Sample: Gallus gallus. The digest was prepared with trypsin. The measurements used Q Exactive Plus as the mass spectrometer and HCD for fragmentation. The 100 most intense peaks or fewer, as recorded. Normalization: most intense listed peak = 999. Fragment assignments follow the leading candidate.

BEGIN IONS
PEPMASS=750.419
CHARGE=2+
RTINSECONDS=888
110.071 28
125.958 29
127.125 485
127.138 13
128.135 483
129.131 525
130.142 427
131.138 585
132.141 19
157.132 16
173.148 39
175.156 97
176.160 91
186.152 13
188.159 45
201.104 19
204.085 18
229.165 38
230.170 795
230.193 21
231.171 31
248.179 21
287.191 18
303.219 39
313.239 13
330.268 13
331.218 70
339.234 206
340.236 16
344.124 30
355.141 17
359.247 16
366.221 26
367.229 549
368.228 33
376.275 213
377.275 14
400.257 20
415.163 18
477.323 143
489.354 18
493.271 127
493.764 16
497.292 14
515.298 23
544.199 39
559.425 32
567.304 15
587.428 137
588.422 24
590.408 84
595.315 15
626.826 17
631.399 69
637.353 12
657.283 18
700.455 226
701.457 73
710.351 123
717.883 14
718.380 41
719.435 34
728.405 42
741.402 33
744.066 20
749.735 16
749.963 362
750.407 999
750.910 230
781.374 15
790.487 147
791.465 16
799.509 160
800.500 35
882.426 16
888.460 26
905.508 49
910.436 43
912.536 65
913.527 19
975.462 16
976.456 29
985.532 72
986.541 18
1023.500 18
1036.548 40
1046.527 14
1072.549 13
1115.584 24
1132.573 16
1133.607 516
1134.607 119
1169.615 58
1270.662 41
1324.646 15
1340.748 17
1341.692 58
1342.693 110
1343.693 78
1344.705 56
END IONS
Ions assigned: y1+ +K(tmt) 376.275 | y2+ +T 477.323 | y3+ +I 590.408 | y4+ +E 719.435 | y5+ +A 790.487 | y6+ +D 905.508 | y7+ +M 1036.548 | y8+ +P 1133.607 | y8++ 567.304 | b1+ +(tmt)-H 367.229 | b3+ +PM 595.315 | b4+ +D 710.351 | b5+ +A 781.374 | b6+ +E 910.436 | b7+ +I 1023.500 | y1-NH3+ 359.247 | y8-H2O+ 1115.584 | a1+ 339.234 | precursor-H2O++ 741.402 | internal PMDA 415.163 | H immonium 110.071 | tag ion 230.170 | tag reporter 127.125 | tag reporter 127.138 | tag reporter 128.135 | tag reporter 129.131 | tag reporter 130.142 | tag reporter 131.138 | tag reporter 13C 132.141 | tag ion 13C 231.171 | a1+ 13C 340.236 | b1+ 13C 368.228 | y1+ 13C 377.275 | y8+ 13C 1134.607
Candidate peptides:
  (tmt)-HPMDAEITK(tmt) [99%]
Modified residues: a TMT 6/10/11-plex tag on the N-terminus and a TMT 6/10/11-plex tag on K9; Elemental formula: C60[13C]8H112N14[15N]2O19S; Matched intensity: 58%; Bond coverage: 8 of 8; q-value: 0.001; Precursor neutral mass: 1498.823 Da; Order not fixed by the main ion series: none